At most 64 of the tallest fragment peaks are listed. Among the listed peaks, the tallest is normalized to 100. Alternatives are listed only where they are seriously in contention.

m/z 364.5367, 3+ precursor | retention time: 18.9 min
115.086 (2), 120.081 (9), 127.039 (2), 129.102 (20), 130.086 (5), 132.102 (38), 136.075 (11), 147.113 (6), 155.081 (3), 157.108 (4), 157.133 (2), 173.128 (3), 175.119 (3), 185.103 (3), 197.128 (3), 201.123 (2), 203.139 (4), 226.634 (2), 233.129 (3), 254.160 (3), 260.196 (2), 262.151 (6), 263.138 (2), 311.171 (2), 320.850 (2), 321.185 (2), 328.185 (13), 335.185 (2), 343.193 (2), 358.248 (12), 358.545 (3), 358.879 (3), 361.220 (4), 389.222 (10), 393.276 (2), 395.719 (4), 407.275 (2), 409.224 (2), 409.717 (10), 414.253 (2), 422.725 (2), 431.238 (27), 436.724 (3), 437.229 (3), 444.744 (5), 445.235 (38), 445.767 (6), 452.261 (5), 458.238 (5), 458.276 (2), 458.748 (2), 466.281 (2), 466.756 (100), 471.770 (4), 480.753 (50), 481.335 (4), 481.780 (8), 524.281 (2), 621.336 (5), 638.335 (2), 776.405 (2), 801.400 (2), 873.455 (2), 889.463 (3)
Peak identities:
132.102,y1 +L
203.139,y2 +A
254.160,b2 +RP
328.185,b6(2+)
409.717,b7(2+) +Y
889.463,b8 +A
445.235,b8(2+)
480.753,b9(2+) +A
638.335,b6-NH3
801.400,b7-NH3
436.724,b8-NH3(2+)
136.075,Imm-Y
437.229,b8-NH3(2+) M+1
Candidate: RPSASRYAAL - 99%
PTMs: none
Formula: C47H78N16O14
Calculated mass: 1090.5883 Da
Precursor mass error: -0.1 ppm
Bond coverage: 5 of 9
From protein: Palladin (PALLD, Q8WX93)
Species: Homo sapiens

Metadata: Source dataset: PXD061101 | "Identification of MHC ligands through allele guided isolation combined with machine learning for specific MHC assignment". Source organism: Homo sapiens. Sample details: strain: LP-1; material: cell line MHC class I immunopeptides; extract: 50% acetonitrile C18 elution. The samples were not digested with a protease. For these measurements the instrument was Q Exactive and fragmentation was done by HCD.